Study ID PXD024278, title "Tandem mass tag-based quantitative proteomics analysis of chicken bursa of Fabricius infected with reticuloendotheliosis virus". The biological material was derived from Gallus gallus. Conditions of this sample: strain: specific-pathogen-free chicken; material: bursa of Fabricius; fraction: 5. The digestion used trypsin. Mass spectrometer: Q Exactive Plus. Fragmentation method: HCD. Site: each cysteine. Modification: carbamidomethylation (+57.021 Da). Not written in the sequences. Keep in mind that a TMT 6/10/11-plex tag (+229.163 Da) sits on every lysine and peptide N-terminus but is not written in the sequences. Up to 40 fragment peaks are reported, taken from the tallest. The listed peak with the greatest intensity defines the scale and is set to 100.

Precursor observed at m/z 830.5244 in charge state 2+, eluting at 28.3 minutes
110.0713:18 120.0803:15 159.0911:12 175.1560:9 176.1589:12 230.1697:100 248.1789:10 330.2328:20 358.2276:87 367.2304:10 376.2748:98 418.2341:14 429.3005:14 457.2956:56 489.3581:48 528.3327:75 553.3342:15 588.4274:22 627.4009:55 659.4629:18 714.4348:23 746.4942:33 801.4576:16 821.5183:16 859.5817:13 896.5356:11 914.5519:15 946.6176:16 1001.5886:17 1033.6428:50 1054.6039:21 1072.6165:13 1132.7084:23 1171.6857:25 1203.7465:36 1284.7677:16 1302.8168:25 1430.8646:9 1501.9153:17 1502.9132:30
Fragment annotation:
tag ion: 230.1697
a1+: 330.2328
b1+: 358.2276
y1+: 376.2748
a2+: 429.3005
b2+: 457.2956
y2+: 489.3581
b3+: 528.3327
y3+: 588.4274
b4+: 627.4009
y4+: 659.4629
b5+: 714.4348
y5+: 746.4942
b6+: 801.4576
precursor-H2O++: 821.5183
y6+: 859.5817
b7-H2O+: 896.5356
b7+: 914.5519
y7+: 946.6176
b8+: 1001.5886
y8+: 1033.6428
b9-H2O+: 1054.6039
b9+: 1072.6165
y9+: 1132.7084
b10+: 1171.6857
y10+: 1203.7465
b11+: 1284.7677
y11+: 1302.8168
Likeliest peptide: QVAVSSLSAVIK
Match confidence: confident, 99%
Mods: only the fixed ones | Theoretical neutral mass: 1659.0337 Da | Mass error: +0.4 ppm | Backbone bonds with an ion: 11 of 11 | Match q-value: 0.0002 | Residues whose order the peaks leave open: none